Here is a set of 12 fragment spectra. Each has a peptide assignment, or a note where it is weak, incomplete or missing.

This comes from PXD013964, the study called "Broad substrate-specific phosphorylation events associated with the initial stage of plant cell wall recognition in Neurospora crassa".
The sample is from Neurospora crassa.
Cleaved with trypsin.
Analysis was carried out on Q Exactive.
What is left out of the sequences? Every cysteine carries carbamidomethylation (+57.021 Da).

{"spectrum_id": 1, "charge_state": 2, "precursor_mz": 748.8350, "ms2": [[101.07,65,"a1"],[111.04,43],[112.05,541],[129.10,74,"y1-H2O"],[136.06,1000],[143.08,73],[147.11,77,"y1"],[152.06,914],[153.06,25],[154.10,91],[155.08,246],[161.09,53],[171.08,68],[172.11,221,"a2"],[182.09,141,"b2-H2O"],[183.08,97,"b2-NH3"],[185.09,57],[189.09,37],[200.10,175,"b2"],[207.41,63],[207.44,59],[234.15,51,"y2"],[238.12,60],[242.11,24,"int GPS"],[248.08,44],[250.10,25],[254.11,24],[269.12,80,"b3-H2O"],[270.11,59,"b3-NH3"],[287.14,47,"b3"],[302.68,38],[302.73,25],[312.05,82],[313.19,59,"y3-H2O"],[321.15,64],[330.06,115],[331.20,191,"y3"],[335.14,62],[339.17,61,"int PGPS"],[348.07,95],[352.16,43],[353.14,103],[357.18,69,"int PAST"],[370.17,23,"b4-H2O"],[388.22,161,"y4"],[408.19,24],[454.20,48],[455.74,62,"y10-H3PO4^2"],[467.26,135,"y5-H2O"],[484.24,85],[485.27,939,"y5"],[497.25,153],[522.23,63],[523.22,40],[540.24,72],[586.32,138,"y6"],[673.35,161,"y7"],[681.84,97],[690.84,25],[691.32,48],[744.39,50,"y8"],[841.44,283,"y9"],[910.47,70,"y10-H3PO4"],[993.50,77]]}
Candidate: QASTTS[Phospho]PASTPGPSK [95%]

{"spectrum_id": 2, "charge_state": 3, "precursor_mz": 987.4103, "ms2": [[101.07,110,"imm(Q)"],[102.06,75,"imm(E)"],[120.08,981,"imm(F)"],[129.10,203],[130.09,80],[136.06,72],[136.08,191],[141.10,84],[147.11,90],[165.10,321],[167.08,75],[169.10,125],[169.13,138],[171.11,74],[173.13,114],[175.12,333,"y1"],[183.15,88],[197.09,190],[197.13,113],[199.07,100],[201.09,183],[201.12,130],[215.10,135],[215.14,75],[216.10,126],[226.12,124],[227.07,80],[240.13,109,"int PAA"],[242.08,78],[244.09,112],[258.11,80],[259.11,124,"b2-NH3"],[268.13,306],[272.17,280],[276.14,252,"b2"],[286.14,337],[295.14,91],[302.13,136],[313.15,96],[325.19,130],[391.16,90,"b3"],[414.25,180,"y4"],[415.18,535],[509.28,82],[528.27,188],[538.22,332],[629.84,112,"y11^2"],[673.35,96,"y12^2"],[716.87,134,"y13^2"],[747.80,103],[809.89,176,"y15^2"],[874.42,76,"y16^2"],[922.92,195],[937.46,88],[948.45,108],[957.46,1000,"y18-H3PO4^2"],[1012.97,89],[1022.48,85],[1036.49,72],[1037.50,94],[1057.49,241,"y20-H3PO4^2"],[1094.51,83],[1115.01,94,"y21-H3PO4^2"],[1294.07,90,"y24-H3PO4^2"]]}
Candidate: FQDNEDAEPS[Phospho]EGESSPFEEVSRPAAR [90%]

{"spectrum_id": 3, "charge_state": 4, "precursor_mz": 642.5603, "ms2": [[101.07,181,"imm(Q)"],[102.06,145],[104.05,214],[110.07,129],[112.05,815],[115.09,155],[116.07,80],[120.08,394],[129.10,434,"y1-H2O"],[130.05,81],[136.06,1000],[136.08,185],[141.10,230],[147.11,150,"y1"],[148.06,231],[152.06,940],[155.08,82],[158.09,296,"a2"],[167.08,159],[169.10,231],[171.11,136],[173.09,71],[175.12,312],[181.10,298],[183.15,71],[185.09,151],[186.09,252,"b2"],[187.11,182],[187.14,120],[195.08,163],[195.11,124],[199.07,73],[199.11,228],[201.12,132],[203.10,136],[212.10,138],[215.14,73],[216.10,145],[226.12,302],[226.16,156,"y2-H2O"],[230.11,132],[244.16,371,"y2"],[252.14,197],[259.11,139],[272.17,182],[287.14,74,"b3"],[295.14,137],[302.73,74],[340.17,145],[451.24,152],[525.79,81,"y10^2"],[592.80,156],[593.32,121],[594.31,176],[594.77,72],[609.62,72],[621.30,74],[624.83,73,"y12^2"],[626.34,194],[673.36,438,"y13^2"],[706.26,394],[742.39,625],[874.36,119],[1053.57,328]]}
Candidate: NATSS[Phospho]PQVTNAAPPTPNQGNKPAPK [65%]; alternatively NATS[Phospho]SPQVTNAAPPTPNQGNKPAPK [15%]; alternatively NATSSPQVT[Phospho]NAAPPTPNQGNKPAPK [10%]
The peaks do not settle the modification site.

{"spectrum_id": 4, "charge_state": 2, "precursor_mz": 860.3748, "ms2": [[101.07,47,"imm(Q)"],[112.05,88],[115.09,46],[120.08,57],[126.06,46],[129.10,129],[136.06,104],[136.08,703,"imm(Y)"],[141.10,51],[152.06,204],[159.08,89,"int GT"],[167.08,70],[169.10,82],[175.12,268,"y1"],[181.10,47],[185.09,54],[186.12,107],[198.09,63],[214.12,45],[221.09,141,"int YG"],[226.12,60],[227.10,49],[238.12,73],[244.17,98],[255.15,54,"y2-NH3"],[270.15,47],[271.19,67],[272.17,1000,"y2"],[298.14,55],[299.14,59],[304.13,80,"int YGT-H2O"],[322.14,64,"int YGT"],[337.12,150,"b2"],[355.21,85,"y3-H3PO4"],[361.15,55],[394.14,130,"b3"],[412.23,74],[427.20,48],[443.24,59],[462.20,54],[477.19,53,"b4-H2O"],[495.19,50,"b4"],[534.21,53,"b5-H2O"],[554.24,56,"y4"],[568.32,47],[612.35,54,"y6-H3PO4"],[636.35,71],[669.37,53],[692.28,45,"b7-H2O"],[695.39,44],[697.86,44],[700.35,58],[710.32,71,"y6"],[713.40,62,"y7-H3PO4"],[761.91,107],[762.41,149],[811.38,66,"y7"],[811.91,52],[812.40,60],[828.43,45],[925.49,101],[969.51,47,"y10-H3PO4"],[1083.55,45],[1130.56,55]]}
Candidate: [Acetyl]-MYGTGTGAQTGVTT[Phospho]PR [95%]

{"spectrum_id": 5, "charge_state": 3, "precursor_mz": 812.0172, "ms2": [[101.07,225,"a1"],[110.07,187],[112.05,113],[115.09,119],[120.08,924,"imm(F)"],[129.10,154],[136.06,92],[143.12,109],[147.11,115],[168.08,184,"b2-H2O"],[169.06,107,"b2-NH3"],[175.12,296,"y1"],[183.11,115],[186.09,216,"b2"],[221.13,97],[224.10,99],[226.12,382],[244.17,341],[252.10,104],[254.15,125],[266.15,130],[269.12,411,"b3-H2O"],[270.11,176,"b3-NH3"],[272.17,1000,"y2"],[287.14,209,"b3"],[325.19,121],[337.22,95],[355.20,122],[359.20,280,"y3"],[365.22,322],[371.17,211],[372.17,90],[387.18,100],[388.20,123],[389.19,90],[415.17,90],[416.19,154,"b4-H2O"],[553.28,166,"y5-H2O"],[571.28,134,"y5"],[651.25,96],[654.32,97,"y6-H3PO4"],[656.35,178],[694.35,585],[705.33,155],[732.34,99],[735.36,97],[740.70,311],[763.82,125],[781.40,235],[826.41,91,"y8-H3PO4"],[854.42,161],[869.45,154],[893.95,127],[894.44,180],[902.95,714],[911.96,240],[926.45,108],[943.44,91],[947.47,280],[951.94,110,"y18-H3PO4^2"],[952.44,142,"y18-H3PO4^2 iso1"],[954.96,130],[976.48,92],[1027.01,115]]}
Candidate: QGTFPGNLSRT[Phospho]PSSTAT[Phospho]PDSPR [30%]; alternatively QGTFPGNLSRTPSS[Phospho]TAT[Phospho]PDSPR [25%]; alternatively QGTFPGNLSRTPS[Phospho]STAT[Phospho]PDSPR [15%]; alternatively QGTFPGNLS[Phospho]RTPSSTAT[Phospho]PDSPR [5%]; alternatively other [25%]
The peaks do not settle the modification site.

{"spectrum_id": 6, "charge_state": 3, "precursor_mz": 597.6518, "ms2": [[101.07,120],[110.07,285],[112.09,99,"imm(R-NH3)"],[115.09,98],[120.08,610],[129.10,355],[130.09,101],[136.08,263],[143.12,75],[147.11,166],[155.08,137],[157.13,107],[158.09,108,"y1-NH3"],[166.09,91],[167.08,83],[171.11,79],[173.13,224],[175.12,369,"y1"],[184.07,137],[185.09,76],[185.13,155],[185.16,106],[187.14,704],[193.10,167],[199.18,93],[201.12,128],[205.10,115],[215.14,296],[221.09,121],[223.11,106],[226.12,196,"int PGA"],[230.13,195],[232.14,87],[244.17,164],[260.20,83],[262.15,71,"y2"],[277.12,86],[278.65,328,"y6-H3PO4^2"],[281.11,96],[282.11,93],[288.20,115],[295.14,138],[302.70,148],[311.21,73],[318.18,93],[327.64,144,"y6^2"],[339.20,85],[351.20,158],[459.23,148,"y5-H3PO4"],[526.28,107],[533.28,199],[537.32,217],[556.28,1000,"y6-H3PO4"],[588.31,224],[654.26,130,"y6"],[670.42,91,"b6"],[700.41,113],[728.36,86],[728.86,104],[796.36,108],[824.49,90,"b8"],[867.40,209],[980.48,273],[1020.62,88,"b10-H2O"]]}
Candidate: KLEVLSPGLTVPGAS[Phospho]SR [80%]; alternatively KLEVLSPGLTVPGASS[Phospho]R [10%]
The peaks do not settle the modification site.

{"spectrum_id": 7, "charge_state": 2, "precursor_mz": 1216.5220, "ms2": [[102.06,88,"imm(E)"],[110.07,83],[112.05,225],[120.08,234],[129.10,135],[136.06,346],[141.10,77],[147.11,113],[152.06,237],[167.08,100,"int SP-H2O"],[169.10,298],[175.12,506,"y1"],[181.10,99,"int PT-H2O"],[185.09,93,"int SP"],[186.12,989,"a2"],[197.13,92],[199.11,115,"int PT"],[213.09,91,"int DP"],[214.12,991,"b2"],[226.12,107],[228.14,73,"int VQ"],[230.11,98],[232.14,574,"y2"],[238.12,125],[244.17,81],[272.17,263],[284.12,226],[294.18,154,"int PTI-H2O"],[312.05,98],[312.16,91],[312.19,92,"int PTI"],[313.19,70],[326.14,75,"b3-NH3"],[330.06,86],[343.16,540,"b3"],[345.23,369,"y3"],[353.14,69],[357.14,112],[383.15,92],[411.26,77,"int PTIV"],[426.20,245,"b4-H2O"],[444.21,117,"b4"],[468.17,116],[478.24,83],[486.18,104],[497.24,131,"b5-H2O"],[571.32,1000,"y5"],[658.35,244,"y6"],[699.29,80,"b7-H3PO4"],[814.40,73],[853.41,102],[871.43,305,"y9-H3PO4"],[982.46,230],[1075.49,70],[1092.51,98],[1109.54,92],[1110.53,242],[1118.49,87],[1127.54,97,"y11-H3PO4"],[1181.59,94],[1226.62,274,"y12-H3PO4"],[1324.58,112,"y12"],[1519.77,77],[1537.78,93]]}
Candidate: NVETAS[Phospho]DPTIVQQGS[Phospho]SSPELGR [40%]; alternatively NVETAS[Phospho]DPTIVQQGSS[Phospho]SPELGR [40%]; alternatively NVETAS[Phospho]DPTIVQQGSSS[Phospho]PELGR [10%]
The peaks do not settle the modification site.

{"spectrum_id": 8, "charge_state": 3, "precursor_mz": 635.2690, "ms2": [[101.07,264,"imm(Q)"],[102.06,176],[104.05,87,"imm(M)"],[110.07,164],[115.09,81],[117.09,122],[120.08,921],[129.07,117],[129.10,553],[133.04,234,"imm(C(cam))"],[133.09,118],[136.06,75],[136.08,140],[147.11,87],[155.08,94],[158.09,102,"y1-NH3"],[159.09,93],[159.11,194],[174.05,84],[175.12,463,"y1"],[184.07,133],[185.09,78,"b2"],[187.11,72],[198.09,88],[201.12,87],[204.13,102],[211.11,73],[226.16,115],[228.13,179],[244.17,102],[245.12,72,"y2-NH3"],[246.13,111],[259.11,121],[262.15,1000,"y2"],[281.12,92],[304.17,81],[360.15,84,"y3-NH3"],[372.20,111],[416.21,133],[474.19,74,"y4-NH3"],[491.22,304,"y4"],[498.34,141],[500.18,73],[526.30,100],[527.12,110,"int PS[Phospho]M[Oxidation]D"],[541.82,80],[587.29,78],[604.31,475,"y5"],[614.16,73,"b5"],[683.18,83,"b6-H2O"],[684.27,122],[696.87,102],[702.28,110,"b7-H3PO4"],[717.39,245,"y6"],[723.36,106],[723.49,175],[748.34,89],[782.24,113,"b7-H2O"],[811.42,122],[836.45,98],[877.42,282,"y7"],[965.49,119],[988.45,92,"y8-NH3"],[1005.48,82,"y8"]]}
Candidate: SPS[Phospho]M[Oxidation]DSVVQCLLNDSR [70%]; alternatively S[Phospho]PSM[Oxidation]DSVVQCLLNDSR [20%]
The peaks do not settle the modification site.

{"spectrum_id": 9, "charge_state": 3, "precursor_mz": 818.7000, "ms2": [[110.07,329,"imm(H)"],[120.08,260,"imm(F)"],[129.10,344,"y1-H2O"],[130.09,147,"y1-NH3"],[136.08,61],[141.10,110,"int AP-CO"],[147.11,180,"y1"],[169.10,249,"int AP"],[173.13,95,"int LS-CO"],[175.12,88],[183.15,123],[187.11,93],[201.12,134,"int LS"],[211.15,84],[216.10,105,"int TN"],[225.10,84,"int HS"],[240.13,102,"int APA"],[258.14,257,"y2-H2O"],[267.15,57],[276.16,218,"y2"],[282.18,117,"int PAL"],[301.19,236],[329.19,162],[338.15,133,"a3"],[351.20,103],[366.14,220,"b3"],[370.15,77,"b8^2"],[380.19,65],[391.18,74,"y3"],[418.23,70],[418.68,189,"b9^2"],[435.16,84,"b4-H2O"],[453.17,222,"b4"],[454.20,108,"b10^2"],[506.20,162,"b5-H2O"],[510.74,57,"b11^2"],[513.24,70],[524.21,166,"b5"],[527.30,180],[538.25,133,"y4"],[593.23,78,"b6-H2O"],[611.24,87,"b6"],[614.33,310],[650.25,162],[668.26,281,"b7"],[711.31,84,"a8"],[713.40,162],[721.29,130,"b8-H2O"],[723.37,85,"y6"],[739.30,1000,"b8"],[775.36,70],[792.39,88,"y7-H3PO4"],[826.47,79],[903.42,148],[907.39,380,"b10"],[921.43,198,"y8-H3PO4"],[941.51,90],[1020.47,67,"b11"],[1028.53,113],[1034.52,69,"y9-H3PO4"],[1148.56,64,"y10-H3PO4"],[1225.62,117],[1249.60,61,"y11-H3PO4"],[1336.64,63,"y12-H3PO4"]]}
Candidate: [Acetyl]-ADHSASGAPALSTNIES[Phospho]GKFDEK [99%]

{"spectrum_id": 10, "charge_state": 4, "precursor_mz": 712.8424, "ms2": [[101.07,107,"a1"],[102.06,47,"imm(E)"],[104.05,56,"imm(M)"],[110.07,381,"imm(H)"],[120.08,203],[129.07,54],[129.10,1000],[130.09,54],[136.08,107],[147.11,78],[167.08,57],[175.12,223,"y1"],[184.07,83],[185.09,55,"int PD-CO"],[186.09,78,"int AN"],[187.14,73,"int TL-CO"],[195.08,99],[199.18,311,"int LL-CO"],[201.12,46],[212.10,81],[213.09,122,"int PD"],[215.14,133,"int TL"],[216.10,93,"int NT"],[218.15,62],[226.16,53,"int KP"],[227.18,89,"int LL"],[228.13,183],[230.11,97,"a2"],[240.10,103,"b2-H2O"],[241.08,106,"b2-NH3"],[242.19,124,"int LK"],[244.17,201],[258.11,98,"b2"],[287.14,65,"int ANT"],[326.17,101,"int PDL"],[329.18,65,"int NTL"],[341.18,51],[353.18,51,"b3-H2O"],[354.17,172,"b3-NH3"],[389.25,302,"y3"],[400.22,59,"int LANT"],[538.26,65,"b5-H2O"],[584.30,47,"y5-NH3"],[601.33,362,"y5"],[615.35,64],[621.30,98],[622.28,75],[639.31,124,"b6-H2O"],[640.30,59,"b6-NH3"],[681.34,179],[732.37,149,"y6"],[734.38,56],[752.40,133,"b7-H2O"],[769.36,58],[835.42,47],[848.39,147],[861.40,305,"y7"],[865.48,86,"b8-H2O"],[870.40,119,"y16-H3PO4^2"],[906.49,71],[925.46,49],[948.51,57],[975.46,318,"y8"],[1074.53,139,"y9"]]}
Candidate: QELANTLLKPS[Phospho]TSSSHVNEMPDLTR [25%]; alternatively QELANTLLKPSTS[Phospho]SSHVNEMPDLTR [20%]; alternatively QELANTLLKPSTSS[Phospho]SHVNEMPDLTR [15%]; alternatively QELANTLLKPSTSSS[Phospho]HVNEMPDLTR [15%]; alternatively other [25%]
The peaks do not settle the modification site.

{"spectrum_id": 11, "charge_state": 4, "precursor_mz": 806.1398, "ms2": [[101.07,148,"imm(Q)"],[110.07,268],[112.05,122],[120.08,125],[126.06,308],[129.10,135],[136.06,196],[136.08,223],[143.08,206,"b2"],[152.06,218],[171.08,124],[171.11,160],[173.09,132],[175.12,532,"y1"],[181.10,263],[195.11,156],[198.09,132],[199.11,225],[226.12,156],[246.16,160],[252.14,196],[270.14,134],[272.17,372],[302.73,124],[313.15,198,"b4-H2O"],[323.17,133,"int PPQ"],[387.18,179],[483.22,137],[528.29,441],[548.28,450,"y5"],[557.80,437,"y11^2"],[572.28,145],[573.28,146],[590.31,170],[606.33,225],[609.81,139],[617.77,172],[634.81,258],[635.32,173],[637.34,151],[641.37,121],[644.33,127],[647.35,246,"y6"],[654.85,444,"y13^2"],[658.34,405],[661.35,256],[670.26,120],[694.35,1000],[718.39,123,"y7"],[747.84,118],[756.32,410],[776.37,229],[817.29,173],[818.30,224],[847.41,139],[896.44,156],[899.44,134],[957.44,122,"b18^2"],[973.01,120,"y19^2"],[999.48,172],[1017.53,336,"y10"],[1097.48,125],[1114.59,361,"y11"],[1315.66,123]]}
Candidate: AASTST[Phospho]PPPQQMSARPPQPPPPTTAVSASQR [35%]; alternatively AAS[Phospho]TSTPPPQQMSARPPQPPPPTTAVSASQR [25%]; alternatively AASTS[Phospho]TPPPQQMSARPPQPPPPTTAVSASQR [15%]; alternatively AAST[Phospho]STPPPQQMSARPPQPPPPTTAVSASQR [10%]
The peaks do not settle the modification site.

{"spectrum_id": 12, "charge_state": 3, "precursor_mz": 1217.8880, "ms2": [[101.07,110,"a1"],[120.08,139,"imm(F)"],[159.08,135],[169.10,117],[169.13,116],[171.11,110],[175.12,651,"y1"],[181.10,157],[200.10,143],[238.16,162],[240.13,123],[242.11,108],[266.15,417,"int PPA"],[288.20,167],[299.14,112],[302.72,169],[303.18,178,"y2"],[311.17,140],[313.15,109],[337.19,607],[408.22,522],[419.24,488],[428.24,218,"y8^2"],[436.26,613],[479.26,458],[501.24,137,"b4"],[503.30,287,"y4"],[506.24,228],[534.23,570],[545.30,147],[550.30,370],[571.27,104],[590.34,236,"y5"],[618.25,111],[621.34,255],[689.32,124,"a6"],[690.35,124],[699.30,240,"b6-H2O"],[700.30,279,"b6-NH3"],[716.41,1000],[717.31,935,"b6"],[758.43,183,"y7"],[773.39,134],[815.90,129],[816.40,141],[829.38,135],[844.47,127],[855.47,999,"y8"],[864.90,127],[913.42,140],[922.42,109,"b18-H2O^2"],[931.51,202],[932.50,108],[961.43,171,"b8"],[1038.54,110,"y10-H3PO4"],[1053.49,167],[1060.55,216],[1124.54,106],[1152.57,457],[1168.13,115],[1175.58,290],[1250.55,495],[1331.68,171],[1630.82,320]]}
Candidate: QRTDTDPFGPDDSLTGSAILGGAQDNS[Phospho]PPASSLQR [85%]; alternatively other [15%]